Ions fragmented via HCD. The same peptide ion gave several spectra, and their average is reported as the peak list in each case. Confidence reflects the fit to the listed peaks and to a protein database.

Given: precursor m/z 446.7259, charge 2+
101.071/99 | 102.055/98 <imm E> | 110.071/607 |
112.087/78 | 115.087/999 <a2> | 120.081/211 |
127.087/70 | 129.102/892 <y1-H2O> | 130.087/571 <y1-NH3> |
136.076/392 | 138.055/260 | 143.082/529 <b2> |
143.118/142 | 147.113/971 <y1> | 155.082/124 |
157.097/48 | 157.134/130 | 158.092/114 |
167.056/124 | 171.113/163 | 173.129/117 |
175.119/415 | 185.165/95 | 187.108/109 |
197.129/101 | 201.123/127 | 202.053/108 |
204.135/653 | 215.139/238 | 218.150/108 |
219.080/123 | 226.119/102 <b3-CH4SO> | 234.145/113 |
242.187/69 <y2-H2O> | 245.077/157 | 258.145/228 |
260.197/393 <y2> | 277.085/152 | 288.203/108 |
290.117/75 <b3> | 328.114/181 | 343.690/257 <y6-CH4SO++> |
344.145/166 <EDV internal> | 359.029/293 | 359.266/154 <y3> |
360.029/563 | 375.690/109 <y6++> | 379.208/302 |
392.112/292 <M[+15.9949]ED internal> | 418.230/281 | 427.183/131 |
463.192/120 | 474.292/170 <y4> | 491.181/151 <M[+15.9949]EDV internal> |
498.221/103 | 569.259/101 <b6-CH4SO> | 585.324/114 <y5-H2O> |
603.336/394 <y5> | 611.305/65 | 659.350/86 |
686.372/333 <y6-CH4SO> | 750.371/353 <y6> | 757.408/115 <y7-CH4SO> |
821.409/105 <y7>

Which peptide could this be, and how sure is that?
AAM[+15.9949]EDVLK
ID confidence: very high, 99%

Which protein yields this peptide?
S-ribosylhomocysteine lyase (luxS, P45578), residues 106 to 113.

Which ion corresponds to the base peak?
m/z 115.087 is due to a2, that is, the first 2 residues (AA), charge 1+, minus CO.

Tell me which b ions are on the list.
b2 and b3.

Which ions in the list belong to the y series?
y1, y2, y3, y4, y5, y6 and y7.